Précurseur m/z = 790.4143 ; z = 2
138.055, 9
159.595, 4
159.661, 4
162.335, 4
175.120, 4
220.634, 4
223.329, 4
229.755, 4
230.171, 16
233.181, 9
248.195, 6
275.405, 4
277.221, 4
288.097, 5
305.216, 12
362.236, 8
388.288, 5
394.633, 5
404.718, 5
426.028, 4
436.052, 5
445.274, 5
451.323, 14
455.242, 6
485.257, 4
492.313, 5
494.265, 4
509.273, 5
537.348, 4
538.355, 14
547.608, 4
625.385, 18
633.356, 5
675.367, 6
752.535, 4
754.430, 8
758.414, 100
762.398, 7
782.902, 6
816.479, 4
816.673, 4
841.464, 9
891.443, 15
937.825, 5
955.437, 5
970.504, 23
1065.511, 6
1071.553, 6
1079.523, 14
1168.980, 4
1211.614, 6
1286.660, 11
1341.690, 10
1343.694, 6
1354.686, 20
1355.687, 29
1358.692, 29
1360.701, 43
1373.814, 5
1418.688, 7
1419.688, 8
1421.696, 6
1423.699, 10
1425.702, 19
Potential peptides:
1. (tmtpro)-GM(ox)TESESSK(tmtpro) (confidence 0.99)
Molecular formula: C52[13C]14H112N12[15N]4O25S | Theoretical neutral mass: 1578.8056 Da | Precursor error: +5.3 ppm | From protein: Zinc transporter ZIP10 (Slc39a10, Q6P5F6) | Position in protein: 42-50 | Taxon: Mus musculus | Stretches of unproven order: none
Marked peaks: 451.323 (y_1) | 538.355 (y_2) | 625.385 (y_3) | 754.430 (y_4) | 841.464 (y_5) | 970.504 (y_6) | 1071.553 (y_7) | 362.236 (b_1) | 509.273 (b_2) | 955.437 (b_6) | 445.274 (b_2-CH4SO) | 675.367 (b_4-CH4SO) | 762.398 (b_5-CH4SO) | 891.443 (b_6-CH4SO) | 1065.511 (b_8-CH4SO) | 758.414 (parent-CH4SO++) | 305.216 (whole tag)

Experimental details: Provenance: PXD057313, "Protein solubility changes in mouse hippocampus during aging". Organism(s): Mus musculus. Recorded for this sample: run type: fraction series; material: hippocampus; fraction: 34. Protein digestion was performed with trypsin. The instrument in this experiment was Orbitrap Exploris 480; ions were fragmented by HCD.